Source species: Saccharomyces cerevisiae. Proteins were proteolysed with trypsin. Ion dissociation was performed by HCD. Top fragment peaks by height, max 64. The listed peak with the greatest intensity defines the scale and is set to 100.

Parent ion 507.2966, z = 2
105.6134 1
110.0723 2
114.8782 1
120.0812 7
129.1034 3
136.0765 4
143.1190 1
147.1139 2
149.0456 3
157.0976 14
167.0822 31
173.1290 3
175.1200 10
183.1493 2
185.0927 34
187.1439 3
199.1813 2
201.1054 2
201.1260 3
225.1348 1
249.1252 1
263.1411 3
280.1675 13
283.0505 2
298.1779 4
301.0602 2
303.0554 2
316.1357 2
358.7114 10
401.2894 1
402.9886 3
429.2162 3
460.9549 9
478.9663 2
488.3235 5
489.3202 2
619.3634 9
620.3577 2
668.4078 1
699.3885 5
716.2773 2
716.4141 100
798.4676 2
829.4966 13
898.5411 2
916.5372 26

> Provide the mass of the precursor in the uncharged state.
1012.579 Da, the result of (m/z minus 1.00728) times 2.

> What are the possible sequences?
PSLPMSLLR
ID confidence: 99%

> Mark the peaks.
157.10 a2; 167.08 b2-H2O; 173.13 internal SL-CO; 175.12 y1; 185.09 b2; 201.13 internal SL; 280.17 b3-H2O; 298.18 b3; 316.14 internal PMS; 358.71 y6++; 401.29 y3; 429.22 internal SLPM; 488.32 y4; 619.36 y5; 699.39 y6-NH3; 716.41 y6; 829.50 y7; 916.54 y8

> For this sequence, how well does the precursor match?
The mass error is +4.6 ppm, as the calculated m/z is 507.2942.

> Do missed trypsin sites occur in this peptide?
No missed cleavages.

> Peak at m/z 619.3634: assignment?
Assignment for m/z 619.3634: y5, i.e. the last 5 residues (MSLLR), charge 1+.

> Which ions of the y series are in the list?
y1, y3, y4, y5, y6, y7 and y8.